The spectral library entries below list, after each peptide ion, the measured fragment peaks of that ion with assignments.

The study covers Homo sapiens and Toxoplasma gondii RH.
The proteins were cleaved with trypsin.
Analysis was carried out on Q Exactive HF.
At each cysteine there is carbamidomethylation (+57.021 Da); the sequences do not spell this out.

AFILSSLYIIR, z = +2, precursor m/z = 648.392
#1 (120.081,3) (imm. F)
#2 (136.076,1) (imm. Y)
#3 (175.119,3) (y(1))
#4 (191.118,6) (a(2))
#5 (199.181,2)
#6 (219.113,8) (b(2))
#7 (228.135,4)
#8 (233.165,1)
#9 (288.205,2) (y(2))
#10 (332.197,5) (b(3))
#11 (341.220,3)
#12 (345.225,3)
#13 (401.287,1) (y(3))
#14 (451.221,1) (SSLY internal)
#15 (458.311,6)
#16 (546.300,2)
#17 (557.379,7)
#18 (564.358,7) (y(4))
#19 (655.377,1)
#20 (677.438,7) (y(5))
#21 (681.402,1)
#22 (686.424,3)
#23 (715.411,2)
#24 (764.469,21) (y(6))
#25 (771.461,3)
#26 (778.467,2)
#27 (783.436,3)
#28 (785.393,2)
#29 (800.466,20)
#30 (831.450,3)
#31 (833.493,6) (y(7)-H2O)
#32 (851.500,95) (y(7))
#33 (881.440,4)
#34 (899.537,2)
#35 (946.565,6)
#36 (964.586,100) (y(8))
#37 (1009.531,3)
#38 (1059.565,6)
#39 (1077.667,43) (y(9))
#40 (1174.587,9)
Confidence in the match: 99%

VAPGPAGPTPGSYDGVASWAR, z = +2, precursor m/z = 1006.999
#1 (244.166,3)
#2 (323.172,3) (APGP internal)
#3 (325.188,2) (b(4))
#4 (380.194,4) (PGPAG internal)
#5 (551.317,2)
#6 (560.285,3)
#7 (568.349,5)
#8 (578.298,4)
#9 (590.304,3) (y(5))
#10 (633.298,4) (y(12)^2)
#11 (639.384,1)
#12 (692.335,4)
#13 (720.332,7)
#14 (746.397,20) (y(7))
#15 (844.906,12) (y(17)^2)
#16 (861.427,6) (y(8))
#17 (873.417,4) (y(18)^2)
#18 (913.410,2)
#19 (916.452,2)
#20 (921.944,43) (y(19)^2)
#21 (942.458,5)
#22 (947.497,2)
#23 (958.486,2)
#24 (973.500,2)
#25 (1013.510,2)
#26 (1024.482,6) (y(9))
#27 (1029.535,5)
#28 (1097.486,5)
#29 (1111.515,5) (y(10))
#30 (1142.619,6)
#31 (1168.548,8) (y(11))
#32 (1181.537,2)
#33 (1265.594,100) (y(12))
#34 (1291.752,12)
#35 (1366.631,9) (y(13))
#36 (1372.709,5)
#37 (1443.733,21)
#38 (1463.695,63) (y(14))
#39 (1520.719,55) (y(15))
#40 (1591.737,14) (y(16))
Confidence in the match: 99%